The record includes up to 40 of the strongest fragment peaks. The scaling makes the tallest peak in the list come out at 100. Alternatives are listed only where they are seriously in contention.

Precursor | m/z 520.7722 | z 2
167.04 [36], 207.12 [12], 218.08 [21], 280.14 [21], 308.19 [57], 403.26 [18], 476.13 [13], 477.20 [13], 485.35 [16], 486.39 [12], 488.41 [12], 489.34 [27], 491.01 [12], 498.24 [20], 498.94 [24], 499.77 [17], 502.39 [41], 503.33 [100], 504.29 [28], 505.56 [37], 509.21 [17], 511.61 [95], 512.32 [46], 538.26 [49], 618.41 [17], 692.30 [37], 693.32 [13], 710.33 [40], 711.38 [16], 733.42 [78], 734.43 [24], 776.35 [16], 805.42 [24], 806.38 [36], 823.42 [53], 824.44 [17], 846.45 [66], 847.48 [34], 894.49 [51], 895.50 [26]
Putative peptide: (cam)-HLDDATIAK
Confidence in the match: 45%
Not ruled out: H(cam)LDDATIAK [45%]
Positional isomers that this scan does not fully resolve.
From protein: Isocitrate lyase (icl, P9WKK7) | Residues: 323-331 | Taxon: Mycobacterium tuberculosis
Peak annotations, taking the likeliest candidate: y2 = 218.08 | y5 = 503.33 | y6 = 618.41 | y7 = 733.42 | y8 = 846.45 | b2 = 308.19 | b4 = 538.26 | b6 = 710.33 | b7 = 823.42 | b8 = 894.49 | y5-18 = 485.35 | b6-18 = 692.30 | b7-18 = 805.42 | a1 = 167.04 | a2 = 280.14 | precursor-18^2 = 511.61 | y5 iso1 = 504.29 | b6-18 iso1 = 693.32 | b6 iso1 = 711.38 | y7 iso1 = 734.43 | b7 iso1 = 824.44 | y8 iso1 = 847.48 | b8 iso1 = 895.50

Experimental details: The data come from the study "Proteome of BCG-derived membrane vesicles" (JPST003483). Sample organism: Mycobacterium tuberculosis variant bovis BCG. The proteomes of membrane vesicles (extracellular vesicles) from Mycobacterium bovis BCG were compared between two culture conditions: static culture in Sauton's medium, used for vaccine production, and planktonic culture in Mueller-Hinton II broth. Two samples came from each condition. The sample: strain: BCG; material: membrane vesicles; extract: SDS-PAGE in-gel tryptic digest. For digestion, trypsin was used. Source instrument: LTQ Orbitrap Velos Pro. Fragment masses are of low resolution, good to about 0.5 m/z.